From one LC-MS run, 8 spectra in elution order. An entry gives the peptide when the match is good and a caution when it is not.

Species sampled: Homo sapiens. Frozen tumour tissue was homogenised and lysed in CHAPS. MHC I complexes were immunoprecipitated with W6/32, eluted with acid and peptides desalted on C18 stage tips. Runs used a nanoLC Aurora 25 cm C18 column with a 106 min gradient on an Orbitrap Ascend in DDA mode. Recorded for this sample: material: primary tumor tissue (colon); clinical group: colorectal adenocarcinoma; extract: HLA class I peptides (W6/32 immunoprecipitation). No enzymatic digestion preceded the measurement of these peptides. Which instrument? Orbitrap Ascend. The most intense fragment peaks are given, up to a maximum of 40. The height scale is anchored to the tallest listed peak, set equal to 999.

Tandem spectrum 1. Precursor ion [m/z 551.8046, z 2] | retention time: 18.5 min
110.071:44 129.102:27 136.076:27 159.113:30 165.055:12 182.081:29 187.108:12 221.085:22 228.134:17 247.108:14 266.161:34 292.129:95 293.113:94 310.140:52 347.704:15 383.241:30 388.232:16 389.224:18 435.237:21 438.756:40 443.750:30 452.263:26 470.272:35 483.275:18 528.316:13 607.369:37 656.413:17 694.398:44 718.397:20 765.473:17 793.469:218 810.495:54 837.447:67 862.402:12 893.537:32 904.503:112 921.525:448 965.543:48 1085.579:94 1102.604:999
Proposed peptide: HKKNVSVQY
Probability: 0.99
Peaks accounted for:
110.071 imm H
136.076 imm Y
159.113 internal VS-CO
182.081 y1
187.108 internal VS
228.134 internal VQ
266.161 b2
292.129 y2-H2O
293.113 y2-NH3
310.140 y2
347.704 b6^2
388.232 b7-H2O^2
452.263 b8-H2O^2
483.275 y8^2
607.369 b5
694.398 b6
765.473 a7
793.469 b7
837.447 y7
893.537 a8
904.503 b8-NH3
921.525 b8
965.543 y8
1102.604 precursor

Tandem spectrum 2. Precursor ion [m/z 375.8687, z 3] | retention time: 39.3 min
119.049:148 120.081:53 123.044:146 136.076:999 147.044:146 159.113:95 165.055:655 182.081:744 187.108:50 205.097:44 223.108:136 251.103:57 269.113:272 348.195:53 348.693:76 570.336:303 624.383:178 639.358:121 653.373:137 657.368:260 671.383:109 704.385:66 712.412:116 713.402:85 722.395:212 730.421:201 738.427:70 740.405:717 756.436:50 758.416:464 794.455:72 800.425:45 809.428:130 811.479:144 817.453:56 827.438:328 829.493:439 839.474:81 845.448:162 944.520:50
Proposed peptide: RKIGDTSVSY
Probability: 0.99
Peaks accounted for:
136.076 imm Y
159.113 internal SV-CO
182.081 y1
187.108 internal SV
251.103 y2-H2O
269.113 y2
570.336 b5
653.373 b6-H2O
671.383 b6
730.421 a7
740.405 b7-H2O
758.416 b7
839.474 b8-H2O
944.520 b9

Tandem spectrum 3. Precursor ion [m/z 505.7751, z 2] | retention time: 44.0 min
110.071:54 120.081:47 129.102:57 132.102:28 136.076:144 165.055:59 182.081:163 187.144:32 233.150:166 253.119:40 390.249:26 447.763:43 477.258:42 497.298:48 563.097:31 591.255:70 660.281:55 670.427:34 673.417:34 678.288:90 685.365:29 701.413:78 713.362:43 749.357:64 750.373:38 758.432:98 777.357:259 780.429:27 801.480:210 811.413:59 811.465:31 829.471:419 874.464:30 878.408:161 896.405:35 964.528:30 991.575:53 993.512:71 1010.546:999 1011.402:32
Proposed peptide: AKRTPFGAY
Probability: 0.99
Peaks accounted for:
120.081 imm F
136.076 imm Y
182.081 y1
253.119 y2
673.417 a6
701.413 b6
758.432 b7
801.480 a8
811.413 y7
811.465 b8-H2O
829.471 b8
1010.546 precursor
Probably co-isolated: DRTAM[+15.9949]SVTL [z=2] - y1 132.102, y2 233.150, b5 591.255, b6 678.288, b7 777.357, b8 878.408

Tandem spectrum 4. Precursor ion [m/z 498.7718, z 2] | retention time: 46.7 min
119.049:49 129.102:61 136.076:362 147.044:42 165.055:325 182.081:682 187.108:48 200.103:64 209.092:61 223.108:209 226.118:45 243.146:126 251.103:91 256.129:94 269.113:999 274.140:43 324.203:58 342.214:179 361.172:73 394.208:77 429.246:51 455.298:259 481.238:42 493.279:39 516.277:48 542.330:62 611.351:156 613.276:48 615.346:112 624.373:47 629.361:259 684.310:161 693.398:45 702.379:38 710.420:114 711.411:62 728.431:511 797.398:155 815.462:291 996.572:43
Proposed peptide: NKVISSVSY
Probability: 0.99
Peaks accounted for:
136.076 imm Y
182.081 y1
187.108 internal SV
226.118 b2-NH3
243.146 b2
251.103 y2-H2O
256.129 internal SSV-H2O
269.113 y2
274.140 internal SSV
324.203 b3-H2O
342.214 b3
361.172 internal SSVS
455.298 b4
542.330 b5
611.351 b6-H2O
629.361 b6
710.420 b7-H2O
711.411 b7-NH3
728.431 b7
815.462 b8

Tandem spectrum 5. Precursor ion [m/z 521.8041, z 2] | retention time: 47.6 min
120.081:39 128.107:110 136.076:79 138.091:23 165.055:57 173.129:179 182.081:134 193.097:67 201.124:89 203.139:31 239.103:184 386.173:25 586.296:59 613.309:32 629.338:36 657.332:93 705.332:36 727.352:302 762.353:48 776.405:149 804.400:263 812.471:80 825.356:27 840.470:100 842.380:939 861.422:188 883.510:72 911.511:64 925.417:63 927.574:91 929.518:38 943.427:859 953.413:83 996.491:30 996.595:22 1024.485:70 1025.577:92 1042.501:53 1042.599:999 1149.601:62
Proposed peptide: DNNKRLVAL
Probability: 0.60
Not ruled out: LNRGLSQAAL (confidence 0.05); none of these (confidence 0.35)
The evidence is split between these peptides.
Peaks accounted for (best match):
203.139 y2
812.471 a7
840.470 b7
883.510 a8
911.511 b8
927.574 y8
1042.599 precursor
Probably co-isolated: VTDNRAFGY [z=2] - y1 182.081, b2 201.124, y2 239.103, y3 386.173, b5 586.296, y5 613.309, b6 657.332, y6 727.352, b7 804.400, y7 842.380, b8 861.422, y8 943.427

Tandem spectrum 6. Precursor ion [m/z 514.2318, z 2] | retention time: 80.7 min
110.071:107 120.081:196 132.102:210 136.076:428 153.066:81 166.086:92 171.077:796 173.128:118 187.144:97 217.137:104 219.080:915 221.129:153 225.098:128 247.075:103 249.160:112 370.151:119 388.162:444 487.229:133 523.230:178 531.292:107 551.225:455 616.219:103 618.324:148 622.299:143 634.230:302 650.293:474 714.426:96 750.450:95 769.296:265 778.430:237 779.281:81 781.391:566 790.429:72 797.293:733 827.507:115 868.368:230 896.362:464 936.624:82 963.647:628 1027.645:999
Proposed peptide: DMYSHYVL
Probability: 0.99
Peaks accounted for:
110.071 imm H
132.102 y1
136.076 imm Y
219.080 a2
247.075 b2
370.151 internal YSH-H2O
388.162 internal YSH
487.229 internal SHYV
531.292 y4
551.225 internal YSHY
616.219 b5-H2O
618.324 y5
634.230 b5
769.296 a6
779.281 b6-H2O
781.391 y6
797.293 b6
868.368 a7
896.362 b7

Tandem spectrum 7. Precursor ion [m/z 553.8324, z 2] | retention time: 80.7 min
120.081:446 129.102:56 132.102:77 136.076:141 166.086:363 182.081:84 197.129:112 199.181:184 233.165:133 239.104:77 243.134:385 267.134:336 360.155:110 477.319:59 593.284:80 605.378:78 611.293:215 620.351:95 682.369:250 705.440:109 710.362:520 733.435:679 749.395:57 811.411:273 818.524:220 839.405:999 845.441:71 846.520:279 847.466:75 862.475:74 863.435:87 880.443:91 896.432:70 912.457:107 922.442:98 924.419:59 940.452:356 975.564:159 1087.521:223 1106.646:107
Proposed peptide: ILIHQQIEL
Probability: 0.90
Peaks accounted for:
132.102 y1
199.181 a2
243.134 y2-H2O
477.319 b4
605.378 b5
705.440 a6
733.435 b6
749.395 y6-H2O
818.524 a7
846.520 b7
862.475 y7-H2O
975.564 b8

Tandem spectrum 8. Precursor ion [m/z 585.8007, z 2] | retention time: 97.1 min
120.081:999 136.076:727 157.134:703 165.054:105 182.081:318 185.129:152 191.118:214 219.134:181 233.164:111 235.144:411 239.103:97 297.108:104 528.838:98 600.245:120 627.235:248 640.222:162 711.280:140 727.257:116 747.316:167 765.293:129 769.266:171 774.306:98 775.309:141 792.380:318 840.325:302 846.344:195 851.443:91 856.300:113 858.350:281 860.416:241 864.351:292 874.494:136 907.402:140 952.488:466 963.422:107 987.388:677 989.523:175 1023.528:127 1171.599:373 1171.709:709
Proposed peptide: FATVRWIDY
Probability: 0.99
Peaks accounted for:
120.081 imm F
136.076 imm Y
182.081 y1
191.118 a2
297.108 y2
851.443 y6
874.494 b7
952.488 y7
989.523 b8
1023.528 y8